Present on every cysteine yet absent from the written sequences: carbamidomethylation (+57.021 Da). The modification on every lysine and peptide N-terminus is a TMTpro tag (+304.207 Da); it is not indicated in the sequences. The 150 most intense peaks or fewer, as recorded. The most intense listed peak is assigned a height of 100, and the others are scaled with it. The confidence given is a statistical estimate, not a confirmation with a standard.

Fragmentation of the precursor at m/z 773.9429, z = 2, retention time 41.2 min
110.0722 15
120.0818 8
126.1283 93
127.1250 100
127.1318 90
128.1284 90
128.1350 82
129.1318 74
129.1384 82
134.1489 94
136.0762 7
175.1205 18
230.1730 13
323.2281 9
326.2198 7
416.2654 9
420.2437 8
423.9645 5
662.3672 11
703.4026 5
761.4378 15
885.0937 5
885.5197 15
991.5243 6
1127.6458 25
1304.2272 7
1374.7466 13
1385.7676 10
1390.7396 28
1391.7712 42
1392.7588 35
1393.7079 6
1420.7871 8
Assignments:
126.1283,reporter
127.1250,reporter
127.1318,reporter
128.1284,reporter
128.1350,reporter
129.1318,reporter
129.1384,reporter
134.1489,reporter
175.1205,y_1+
416.2654,y_3+
420.2437,b_1+
662.3672,b_3+
761.4378,b_4+
885.5197,y_7+
1127.6458,y_9+
Match: DIEVLQEQIR
Est. probability: 0.98
Mods: only the fixed ones
Formula: C61[13C]7H116N16[15N]2O22
Precursor error: +1.6 ppm
Share of listed intensity explained: 78%
Cleavages seen: 5 of 9
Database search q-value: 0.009
Organism: Mus musculus
Residues whose order the peaks leave open: I2-E3, L5-E7, Q8-I9

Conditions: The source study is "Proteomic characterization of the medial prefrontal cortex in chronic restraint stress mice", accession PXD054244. Sample species: Mus musculus. The sample: material: medial prefrontal cortex. Cleavage enzyme: trypsin. Run on Orbitrap Fusion Lumos.